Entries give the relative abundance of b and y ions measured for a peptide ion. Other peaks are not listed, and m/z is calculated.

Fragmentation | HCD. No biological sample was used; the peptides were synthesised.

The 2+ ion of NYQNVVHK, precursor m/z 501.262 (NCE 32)
147.113; 0.310 = y1
278.114; 0.320 = b2
284.172; 0.810 = y2
362.709; 0.090 = y6(2+)
383.240; 0.360 = y3
406.172; 0.180 = b3
444.240; 0.360 = y7(2+)
482.309; 0.230 = y4
520.215; 0.110 = b4
596.352; 0.830 = y5
619.283; 0.170 = b5
724.410; 1.000 = y6
887.473; 0.190 = y7

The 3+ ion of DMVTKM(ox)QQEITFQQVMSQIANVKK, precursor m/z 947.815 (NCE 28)
147.113; 0.286 = y1
247.075; 0.571 = b2
275.208; 0.428 = y2
346.143; 0.286 = b3
447.191; 0.143 = b4
488.319; 0.286 = y4
554.244; 0.286 = b9(2+)
559.356; 0.428 = y5
661.310; 0.428 = b11(2+)
672.440; 0.143 = y6
760.916; 0.143 = y13(2+)
811.440; 0.143 = y14(2+)
862.903; 0.286 = b14(2+)
887.531; 0.571 = y8
912.437; 0.286 = b15(2+)
1018.571; 1.000 = y9
1107.481; 0.143 = b9
1117.640; 0.428 = y10
1134.080; 0.143 = y19(2+)
1220.565; 0.143 = b10
1245.698; 0.286 = y11

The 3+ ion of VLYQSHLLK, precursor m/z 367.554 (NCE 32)
147.113; 0.940 = y1
213.160; 0.250 = b2
255.674; 0.030 = y4(2+)
260.197; 0.400 = y2
363.219; 0.040 = y6(2+)
373.281; 0.450 = y3
444.751; 0.130 = y7(2+)
510.340; 0.310 = y4
597.372; 1.000 = y5
725.430; 0.520 = y6
888.494; 0.280 = y7

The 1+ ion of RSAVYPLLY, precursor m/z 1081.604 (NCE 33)
244.140; 0.150 = b2
295.165; 0.250 = y2
315.178; 0.160 = b3
408.249; 0.050 = y3
414.246; 0.290 = b4
505.302; 0.790 = y4
577.309; 0.860 = b5
668.365; 0.370 = y5
674.362; 0.290 = b6
787.446; 0.320 = b7
900.530; 1.000 = b8

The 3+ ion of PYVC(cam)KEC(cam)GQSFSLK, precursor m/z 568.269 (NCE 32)
147.113; 0.420 = y1
260.197; 0.210 = y2
261.123; 0.680 = b2
347.229; 0.270 = y3
360.192; 0.140 = b3
389.184; 0.030 = b6(2+)
469.199; 0.020 = b7(2+)
494.297; 0.110 = y4
520.222; 0.090 = b4
581.329; 0.360 = y5
592.292; 0.310 = y10(2+)
672.308; 1.000 = y11(2+)
709.388; 0.070 = y6
721.842; 0.870 = y12(2+)
766.409; 0.330 = y7
777.360; 0.030 = b6
803.374; 0.850 = y13(2+)
926.440; 0.500 = y8
1055.483; 0.510 = y9
1183.578; 0.300 = y10
1343.608; 0.170 = y11

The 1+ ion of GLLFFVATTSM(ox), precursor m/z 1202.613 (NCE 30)
166.053; 0.350 = y1
253.085; 0.800 = y2
284.197; 1.000 = b3
354.133; 0.390 = y3
431.265; 0.710 = b4
455.181; 0.370 = y4
526.218; 0.350 = y5
578.334; 0.650 = b5
625.286; 0.210 = y6
677.402; 0.430 = b6
748.439; 0.210 = b7

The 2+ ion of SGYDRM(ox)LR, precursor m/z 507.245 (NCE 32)
145.061; 0.210 = b2
175.119; 0.740 = y1
288.203; 0.150 = y2
296.173; 1.000 = y4(2+)
308.124; 0.080 = b3
353.687; 0.030 = y5(2+)
363.647; 0.020 = b6(2+)
423.151; 0.070 = b4
435.238; 0.080 = y3
463.729; 0.010 = y7(2+)
579.252; 0.130 = b5
591.340; 0.010 = y4
726.288; 0.070 = b6
839.372; 0.120 = b7

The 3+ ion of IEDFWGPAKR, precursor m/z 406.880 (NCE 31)
175.119; 0.130 = y1
236.156; 0.050 = y4(2+)
243.134; 0.050 = b2
264.666; 0.050 = y5(2+)
303.214; 0.030 = y2
357.706; 0.150 = y6(2+)
358.161; 0.020 = b3
374.251; 0.050 = y3
431.240; 0.100 = y7(2+)
471.304; 0.300 = y4
488.754; 0.060 = y8(2+)
528.325; 1.000 = y5
553.275; 0.060 = y9(2+)
714.405; 0.410 = y6
861.473; 0.060 = y7
976.500; 0.020 = y8

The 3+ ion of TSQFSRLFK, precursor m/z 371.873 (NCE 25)
147.113; 0.170 = y1
189.087; 0.160 = b2
282.187; 0.020 = y4(2+)
294.181; 0.070 = y2
325.703; 0.090 = y5(2+)
399.237; 0.360 = y6(2+)
407.265; 0.020 = y3
463.266; 0.320 = y7(2+)
506.782; 1.000 = y8(2+)
563.366; 0.020 = y4
650.398; 0.170 = y5
797.467; 0.300 = y6

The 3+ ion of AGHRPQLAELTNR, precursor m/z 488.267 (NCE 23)
129.066; 0.067 = b2
175.119; 0.067 = y1
252.150; 0.050 = y4(2+)
266.125; 0.117 = b3
289.162; 0.083 = y2
324.172; 0.283 = b6(2+)
380.714; 0.716 = b7(2+)
390.210; 0.417 = y3
408.732; 0.033 = y7(2+)
416.233; 1.000 = b8(2+)
422.226; 0.150 = b4
480.754; 0.750 = b9(2+)
503.294; 0.533 = y4
519.279; 0.050 = b5
521.288; 0.250 = y9(2+)
537.296; 0.233 = b10(2+)
587.820; 0.050 = b11(2+)
599.339; 0.467 = y10(2+)
632.336; 0.733 = y5
647.337; 0.133 = b6
667.868; 0.350 = y11(2+)
696.379; 0.133 = y12(2+)
703.373; 0.517 = y6
760.421; 0.117 = b7
816.457; 0.133 = y7
831.458; 0.083 = b8
960.501; 0.083 = b9

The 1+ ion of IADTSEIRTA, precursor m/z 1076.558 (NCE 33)
185.128; 0.030 = b2
300.155; 0.110 = b3
347.204; 0.050 = y3
401.203; 0.060 = b4
460.288; 0.410 = y4
488.235; 0.030 = b5
617.278; 0.140 = b6
676.362; 0.060 = y6
730.362; 0.040 = b7
777.410; 1.000 = y7
886.463; 0.160 = b8
892.437; 0.070 = y8
987.511; 0.050 = b9

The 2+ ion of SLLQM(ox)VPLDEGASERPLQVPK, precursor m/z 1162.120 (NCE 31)
147.113; 0.057 = y1
201.123; 0.170 = b2
244.166; 0.239 = y2
314.207; 0.125 = b3
343.234; 0.057 = y3
442.266; 0.102 = b4
471.293; 0.045 = y4
589.301; 0.284 = b5
688.370; 0.182 = b6
818.439; 0.159 = y15(2+)
837.531; 0.068 = y7
867.973; 0.057 = y16(2+)
1005.520; 0.057 = y18(2+)
1053.605; 0.057 = y9
1181.664; 0.136 = y11
1310.706; 0.273 = y12
1425.733; 0.057 = y13
1538.817; 0.068 = y14
1635.870; 1.000 = y15
1734.938; 0.068 = y16

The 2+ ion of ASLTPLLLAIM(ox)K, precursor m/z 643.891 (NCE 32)
147.113; 0.100 = y1
159.076; 0.100 = b2
272.160; 0.110 = b3
294.148; 0.100 = y2
373.208; 0.380 = b4
407.232; 0.100 = y3
457.791; 0.380 = y8(2+)
470.261; 0.010 = b5
478.269; 0.180 = y4
583.345; 0.010 = b6
591.353; 0.200 = y5
704.438; 0.200 = y6
817.522; 0.090 = y7
914.574; 1.000 = y8
1015.622; 0.140 = y9
1128.706; 0.030 = y10